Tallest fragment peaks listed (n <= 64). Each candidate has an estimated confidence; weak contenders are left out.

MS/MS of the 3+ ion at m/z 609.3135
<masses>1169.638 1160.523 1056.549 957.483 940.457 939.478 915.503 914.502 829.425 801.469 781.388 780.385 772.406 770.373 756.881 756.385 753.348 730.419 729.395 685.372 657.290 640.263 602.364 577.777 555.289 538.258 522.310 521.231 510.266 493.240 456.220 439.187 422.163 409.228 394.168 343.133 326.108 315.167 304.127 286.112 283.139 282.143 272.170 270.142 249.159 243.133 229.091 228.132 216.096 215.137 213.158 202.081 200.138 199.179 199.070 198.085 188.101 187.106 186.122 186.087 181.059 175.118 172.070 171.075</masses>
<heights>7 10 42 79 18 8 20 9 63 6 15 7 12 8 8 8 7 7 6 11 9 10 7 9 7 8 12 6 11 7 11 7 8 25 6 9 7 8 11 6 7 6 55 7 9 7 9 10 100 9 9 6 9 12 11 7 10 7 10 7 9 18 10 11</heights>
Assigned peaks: 175.118 = y1 +R, 272.170 = y2 +P, 409.228 = y3 +H, 522.310 = y4 +L, 685.372 = y5 +Y, 772.406 = y6 +S, 829.425 = y7 +G, 957.483 = y8 +Q, 1056.549 = y9 +V, 1169.638 = y10 +L, 756.385 = y14²⁺, 216.096 = b2 +TN, 315.167 = b3 +V, 657.290 = b7, 770.373 = b8 +L, 939.478 = y8-H2O, 940.457 = y8-NH3, 198.085 = b2-H2O, 199.070 = b2-NH3, 640.263 = b7-NH3, 753.348 = b8-NH3, 188.101 = a2, 172.070 = int(GN), 186.087 = int(QG), 200.138 = int(NL-CO), 213.158 = int(LV), 228.132 = int(NL), 229.091 = int(NN), 286.112 = int(GNN), 343.133 = int(GGNN), 756.881 = y14²⁺+i
Interpretation: TNVGGNNLVQGSYLHPR
Conf.: very high, 99%
Modifications: none
Chemical formula: C78H124N26O25
Monoisotopic mass: 1824.9231 Da
Error: -2.4 ppm
Intensity explained: 68%
Cleavages seen: 12 of 16
Order not fixed by the main ion series: T1-N2, G4-N7

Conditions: Enzyme: trypsin. Fragmentation by HCD; spectra measured on Q Exactive.